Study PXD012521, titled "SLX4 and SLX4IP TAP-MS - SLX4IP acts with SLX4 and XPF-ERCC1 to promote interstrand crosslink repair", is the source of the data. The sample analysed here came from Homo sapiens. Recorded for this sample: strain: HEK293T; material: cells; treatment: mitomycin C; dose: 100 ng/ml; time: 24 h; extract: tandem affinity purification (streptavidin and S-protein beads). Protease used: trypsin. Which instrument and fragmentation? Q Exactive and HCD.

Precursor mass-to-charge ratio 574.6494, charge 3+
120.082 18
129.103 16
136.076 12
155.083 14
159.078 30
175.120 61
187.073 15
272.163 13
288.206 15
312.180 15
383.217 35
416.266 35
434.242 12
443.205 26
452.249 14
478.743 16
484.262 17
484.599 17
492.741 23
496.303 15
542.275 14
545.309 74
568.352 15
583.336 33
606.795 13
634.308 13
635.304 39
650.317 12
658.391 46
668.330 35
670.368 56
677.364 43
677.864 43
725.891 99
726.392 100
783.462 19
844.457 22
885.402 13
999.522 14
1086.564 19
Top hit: TGLPPGLSSELSSLAHR
Estimated confidence: high
Modified residues: none
Molecular formula: C74H124N22O25
Calculated mass: 1720.9108 Da
Precursor mass error: +9.0 ppm
Share of listed intensity explained: 53%
Bond coverage: 11 of 16
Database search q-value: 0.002
Protein: Structure-specific endonuclease subunit SLX4 (SLX4, Q8IY92)
Residues: 760-776
Protein's organism: Homo sapiens
Observed mass: 1720.926 Da
Fragment annotation: 726.392 = y14^2 isotope, 725.891 = y14^2, 175.120 = y1, 670.368 = y6, 677.864 = y13^2 isotope, 677.364 = y13^2, 383.217 = y3, 583.336 = y5, 159.078 = b2, 1086.564 = y10, 484.599 = y14^3 isotope, 484.262 = y14^3, 312.180 = y2, 496.303 = y4, 999.522 = y9, 272.163 = b3